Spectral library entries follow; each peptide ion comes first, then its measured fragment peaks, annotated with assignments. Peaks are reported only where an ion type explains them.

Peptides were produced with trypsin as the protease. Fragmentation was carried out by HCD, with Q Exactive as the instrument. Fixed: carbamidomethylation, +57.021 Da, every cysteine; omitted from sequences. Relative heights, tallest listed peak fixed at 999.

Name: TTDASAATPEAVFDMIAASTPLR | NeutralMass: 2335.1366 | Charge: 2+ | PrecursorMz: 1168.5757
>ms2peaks
175.120 ... 23 "y1"
185.092 ... 54 "b2-18"
203.103 ... 21 "b2"
288.120 ... 49 "int TDA"
298.140 ... 27 "int PEA"
300.119 ... 28 "b3-18"
318.129 ... 57 "b3"
331.163 ... 22 "int SAAT"
371.156 ... 58 "b4-18"
385.255 ... 101 "y3"
389.167 ... 48 "b4"
458.189 ... 66 "b5-18"
476.199 ... 23 "b5"
486.303 ... 69 "y4"
529.227 ... 118 "b6-18"
547.235 ... 26 "b6"
573.338 ... 138 "y5"
600.261 ... 145 "b7-18"
618.274 ... 63 "b7"
644.376 ... 155 "y6"
701.310 ... 151 "b8-18"
715.411 ... 194 "y7"
719.323 ... 68 "b8"
809.416 ... 26 "y15(2+)"
828.496 ... 89 "y8"
959.540 ... 166 "y9"
1074.558 ... 97 "y10"
1097.499 ... 20 "b12-18"
1160.082 ... 53 "precursor-17(2+)"
1221.636 ... 254 "y11"
1320.708 ... 146 "y12"
1391.749 ... 103 "y13"
1520.798 ... 59 "y14"
1599.827 ... 21 "y15-18"
1617.838 ... 999 "y15"
1718.886 ... 212 "y16"
1772.889 ... 28 "y17-17"
1789.896 ... 123 "y17"
1860.954 ... 25 "y18"
Confidence: confident

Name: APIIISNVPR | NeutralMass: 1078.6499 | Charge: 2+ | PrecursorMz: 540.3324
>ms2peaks
141.102 ... 365 "a2"
169.097 ... 700 "b2"
175.118 ... 211 "y1"
183.149 ... 388 "int PI-28"
211.144 ... 321 "int PI"
255.145 ... 172 "y2-17"
272.171 ... 131 "y2"
282.181 ... 446 "b3"
315.166 ... 139 "int ISN"
367.272 ... 143 "a4"
395.265 ... 238 "b4"
485.282 ... 143 "y4"
572.315 ... 607 "y5"
685.398 ... 846 "y6"
798.480 ... 999 "y7"
911.565 ... 401 "y8"
Confidence: confident